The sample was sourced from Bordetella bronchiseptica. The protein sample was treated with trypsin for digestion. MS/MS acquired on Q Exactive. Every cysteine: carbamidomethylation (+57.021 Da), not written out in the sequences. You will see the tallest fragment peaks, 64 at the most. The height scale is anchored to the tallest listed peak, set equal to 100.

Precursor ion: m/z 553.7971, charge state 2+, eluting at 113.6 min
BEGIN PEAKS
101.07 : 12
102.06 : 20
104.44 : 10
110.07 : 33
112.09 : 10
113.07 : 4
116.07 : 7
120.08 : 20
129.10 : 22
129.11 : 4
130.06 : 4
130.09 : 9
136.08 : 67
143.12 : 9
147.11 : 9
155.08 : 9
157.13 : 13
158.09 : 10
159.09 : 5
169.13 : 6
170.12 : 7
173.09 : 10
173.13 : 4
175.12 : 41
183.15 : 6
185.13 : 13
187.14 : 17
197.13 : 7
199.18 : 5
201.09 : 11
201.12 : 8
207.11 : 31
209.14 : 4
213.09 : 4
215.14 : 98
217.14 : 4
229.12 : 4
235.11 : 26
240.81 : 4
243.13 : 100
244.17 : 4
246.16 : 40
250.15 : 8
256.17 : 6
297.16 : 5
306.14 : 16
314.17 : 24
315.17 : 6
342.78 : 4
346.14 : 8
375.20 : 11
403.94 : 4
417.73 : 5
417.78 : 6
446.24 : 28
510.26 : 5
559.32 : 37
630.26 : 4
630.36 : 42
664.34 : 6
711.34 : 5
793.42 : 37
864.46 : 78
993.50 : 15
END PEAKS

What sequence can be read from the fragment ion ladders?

Neutral mass 1105.580 Da (precursor m/z 553.7971, 2+).

Series: y; read from: C-terminus; start: water plus a proton (19.018):
y1 175.12: +156.10 = R
y2 246.16: +71.04 = A
y3 375.20: +129.04 = E
y4 446.24: +71.04 = A
y5 559.32: +113.08 = L/I
y6 630.36: +71.04 = A
y7 793.42: +163.06 = Y
y8 864.46: +71.04 = A
y9 993.50: +129.04 = E
From the last y ion to the whole peptide (MH+): 113.09 = L/I

The b-ion series, read from the N-terminus, with a start of 1.007 (one proton):
b2 243.13: +242.12 = possibly E + L/I, or K + N
b3 314.17: +71.04 = A

LEAYALAEAR, calculated mass 1105.577 Da, is the peptide that was matched. The ladders do not distinguish L from I.

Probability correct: 99%
Matched peaks: E immonium at 102.06, R-NH3 immonium at 112.09, Y immonium at 136.08, internal AL-CO at 157.13, y1-NH3 at 158.09, internal EA-CO at 173.09, y1 at 175.12, internal AL at 185.13, internal EA at 201.09, internal AY-CO at 207.11, a2 at 215.14, internal AY at 235.11, b2 at 243.13, y2 at 246.16, internal ALA at 256.17, internal AYA at 306.14, b3 at 314.17, y3 at 375.20, y4 at 446.24, y5 at 559.32, y6 at 630.36, y7 at 793.42, y8 at 864.46, y9 at 993.50